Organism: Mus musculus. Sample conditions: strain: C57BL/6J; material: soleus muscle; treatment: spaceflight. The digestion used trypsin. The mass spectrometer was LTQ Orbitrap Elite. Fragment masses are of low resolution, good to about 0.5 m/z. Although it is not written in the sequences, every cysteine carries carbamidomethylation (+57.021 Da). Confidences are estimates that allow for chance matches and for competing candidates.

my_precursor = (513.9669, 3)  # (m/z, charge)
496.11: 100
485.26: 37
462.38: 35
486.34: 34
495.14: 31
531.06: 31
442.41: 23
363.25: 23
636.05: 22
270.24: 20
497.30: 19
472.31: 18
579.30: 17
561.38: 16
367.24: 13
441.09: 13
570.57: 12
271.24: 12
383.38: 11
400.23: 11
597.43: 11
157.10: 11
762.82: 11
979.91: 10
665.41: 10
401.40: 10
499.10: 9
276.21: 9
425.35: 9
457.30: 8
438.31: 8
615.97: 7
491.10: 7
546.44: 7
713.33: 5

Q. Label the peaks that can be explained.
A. y2+ +TR 276.21, y3+ +S 363.25, y4+ +V 462.38, y5+ +V 561.38, y9++ 472.31, y11++ +TL 579.30, y12++ +L 636.05, b1+ +[+43.0058]-L 157.10, b2+ +I 270.24, b3+ +L 383.38, b5+ +TL 597.43, y11-H2O++ 570.57, b10-H2O++ 531.06

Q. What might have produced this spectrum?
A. [+43.0058]-LILTLTHGSVVSTR, fairly confident

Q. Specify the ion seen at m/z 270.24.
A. m/z: 270.24 | Ion: b2+ | Description: the first 2 residues (LI), charge 1+

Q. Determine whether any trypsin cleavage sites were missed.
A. No missed sites.